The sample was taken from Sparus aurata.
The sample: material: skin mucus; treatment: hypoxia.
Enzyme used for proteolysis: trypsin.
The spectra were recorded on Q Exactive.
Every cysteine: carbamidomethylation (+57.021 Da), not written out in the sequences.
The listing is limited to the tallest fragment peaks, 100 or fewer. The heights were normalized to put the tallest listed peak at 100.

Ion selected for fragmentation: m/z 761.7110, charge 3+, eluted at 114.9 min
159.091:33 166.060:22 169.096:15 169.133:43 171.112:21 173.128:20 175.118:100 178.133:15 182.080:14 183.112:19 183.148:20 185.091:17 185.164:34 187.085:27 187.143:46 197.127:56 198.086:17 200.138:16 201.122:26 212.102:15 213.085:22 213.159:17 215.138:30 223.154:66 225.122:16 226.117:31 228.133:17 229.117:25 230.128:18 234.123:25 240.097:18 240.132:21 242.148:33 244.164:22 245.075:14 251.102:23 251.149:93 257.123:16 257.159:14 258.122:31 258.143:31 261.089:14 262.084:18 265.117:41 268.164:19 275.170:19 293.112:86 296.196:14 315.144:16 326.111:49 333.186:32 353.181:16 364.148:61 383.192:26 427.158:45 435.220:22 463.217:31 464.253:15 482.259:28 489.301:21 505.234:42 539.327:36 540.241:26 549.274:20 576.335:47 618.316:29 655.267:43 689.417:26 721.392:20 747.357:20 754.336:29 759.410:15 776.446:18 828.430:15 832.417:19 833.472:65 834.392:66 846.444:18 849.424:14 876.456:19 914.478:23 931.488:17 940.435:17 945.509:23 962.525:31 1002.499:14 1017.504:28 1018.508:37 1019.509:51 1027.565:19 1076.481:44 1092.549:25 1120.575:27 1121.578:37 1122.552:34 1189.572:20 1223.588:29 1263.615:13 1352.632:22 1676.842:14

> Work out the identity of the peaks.
275.170 is y2 +QK, 489.301 is y4 +TL, 576.335 is y5 +S, 689.417 is y6 +L, 776.446 is y7 +S, 833.472 is y8 +G, 1122.552 is y10 +CE, 1223.588 is y11 +T, 1352.632 is y12 +E, 293.112 is b2 +YE, 364.148 is b3 +A, 463.217 is b4 +V, 832.417 is b7 +LQQ, 931.488 is b8 +V, 257.159 is y2-H2O, 258.143 is y2-NH3, 265.117 is a2, 435.220 is a4

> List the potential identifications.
{"YEAVLQQVETCEGSLSTLQK": 0.99}

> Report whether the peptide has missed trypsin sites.
No site was missed.

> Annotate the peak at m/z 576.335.
The ion y5 accounts for m/z 576.335: the last 5 residues (STLQK), charge 1+.